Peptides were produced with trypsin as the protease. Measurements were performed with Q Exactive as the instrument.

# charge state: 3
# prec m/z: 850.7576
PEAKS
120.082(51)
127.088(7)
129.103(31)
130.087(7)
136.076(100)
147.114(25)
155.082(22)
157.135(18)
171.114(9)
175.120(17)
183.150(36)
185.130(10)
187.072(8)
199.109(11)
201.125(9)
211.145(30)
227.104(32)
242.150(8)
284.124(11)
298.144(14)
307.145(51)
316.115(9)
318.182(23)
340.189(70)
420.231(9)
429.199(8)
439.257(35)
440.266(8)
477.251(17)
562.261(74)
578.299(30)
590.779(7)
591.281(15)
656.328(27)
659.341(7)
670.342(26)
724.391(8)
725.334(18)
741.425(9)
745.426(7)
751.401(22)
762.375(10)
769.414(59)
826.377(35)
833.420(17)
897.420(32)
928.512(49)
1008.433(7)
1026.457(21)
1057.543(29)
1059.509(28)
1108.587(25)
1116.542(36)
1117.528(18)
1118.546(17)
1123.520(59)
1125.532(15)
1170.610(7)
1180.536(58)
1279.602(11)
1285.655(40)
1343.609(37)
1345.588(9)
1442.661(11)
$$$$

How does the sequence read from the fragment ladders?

For precursor m/z 850.7576 and charge 3+: neutral mass 2549.251 Da.

y ions: C-terminus first, starting mass water plus a proton (19.018):
y1 147.114: +128.096 = K
y2 307.145: +160.031 = C(+57.02)
y3 420.231: +113.086 = L/I
y4 477.251: +57.020 = G
y5 578.299: +101.048 = T
y6 725.334: +147.035 = M(+15.99)
y7 826.377: +101.043 = T
y8 897.420: +71.043 = A
y9 1026.457: +129.037 = E
y10 1123.520: +97.063 = P
y11 1180.536: +57.016 = G
y12 1343.609: +163.073 = Y
y13 1442.661: +99.052 = V
How far from the last y ion to MH+? 1107.60 = an open gap

Stepping through the b ions from the N-terminus, beginning from a proton (1.007):
b2 185.130: +184.123 = a mass that would fit A + L/I
b3 242.150: +57.020 = G
b? 670.342: +428.192 = an open gap
b? 769.414: +99.072 = V
b? 1108.587: +339.173 = an open gap

Result: <gap 184.123>G<gap 428.192>V<gap 339.173>VYGPEATM[Oxidation]TGLC[Carbamidomethyl]K, incomplete where a mass is shown. I and L are not distinguished.

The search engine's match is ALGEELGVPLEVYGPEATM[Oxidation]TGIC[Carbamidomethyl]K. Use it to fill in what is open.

- AL: calculated 184.121, observed 184.123
- EELG: calculated 428.191, observed 428.192
- PLE: calculated 339.179, observed 339.173
The peptide's calculated mass is 2549.239 Da.

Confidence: firm, 99%
Annotated peaks:
127.088	int GP-CO
129.103	y1-H2O
130.087	y1-NH3
136.076	imm(Y)
147.114	y1
155.082	int GP
157.135	a2
171.114	int LG
183.150	int PL-CO
185.130	b2
187.072	int GE
199.109	int PE-CO
211.145	int PL
227.104	int PE
242.150	b3
284.124	int GPE
307.145	y2
316.115	int GEE
340.189	int PLE
420.231	y3
429.199	int LGEE
439.257	int VPLE
477.251	y4
562.261	y10^2
578.299	y5
590.779	y11^2
659.341	int PLEVYG
670.342	b7
725.334	y6
751.401	b8-H2O
769.414	b8
826.377	y7
833.420	y8-CH4SO
897.420	y8
1008.433	y9-H2O
1026.457	y9
1108.587	b11
1116.542	y11-CH4SO
1123.520	y10
1180.536	y11
1279.602	y12-CH4SO
1343.609	y12
1442.661	y13